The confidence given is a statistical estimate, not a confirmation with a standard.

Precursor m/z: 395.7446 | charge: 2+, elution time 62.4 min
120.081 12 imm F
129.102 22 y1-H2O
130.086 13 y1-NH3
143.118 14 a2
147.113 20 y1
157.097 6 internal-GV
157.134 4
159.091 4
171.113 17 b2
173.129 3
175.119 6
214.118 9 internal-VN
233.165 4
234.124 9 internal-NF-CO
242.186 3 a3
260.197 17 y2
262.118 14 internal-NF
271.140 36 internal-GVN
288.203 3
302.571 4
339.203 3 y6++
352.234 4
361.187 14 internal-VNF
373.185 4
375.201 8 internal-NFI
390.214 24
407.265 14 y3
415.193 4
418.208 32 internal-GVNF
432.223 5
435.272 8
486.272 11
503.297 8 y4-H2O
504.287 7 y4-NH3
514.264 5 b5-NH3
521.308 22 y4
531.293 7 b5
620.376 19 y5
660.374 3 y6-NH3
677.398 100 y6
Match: LGVNFIK - 99%
PTMs: none
Elemental formula: C38H63N9O9
Calculated mass: 789.4749 Da
Intensity explained: 83%
Backbone bonds with an ion: 6 of 6
Source protein: lactoylglutathione lyase (GEV33_012962, A0A8J6L314)
Taxon: Tenebrio molitor
Order taken from the database: none

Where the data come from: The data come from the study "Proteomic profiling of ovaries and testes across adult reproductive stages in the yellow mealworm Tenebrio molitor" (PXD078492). Organism: Tenebrio molitor. Conditions of this sample: material: ovary; time: 1 days post-eclosion. The proteins were cleaved with trypsin. Setup: Q Exactive HF, HCD.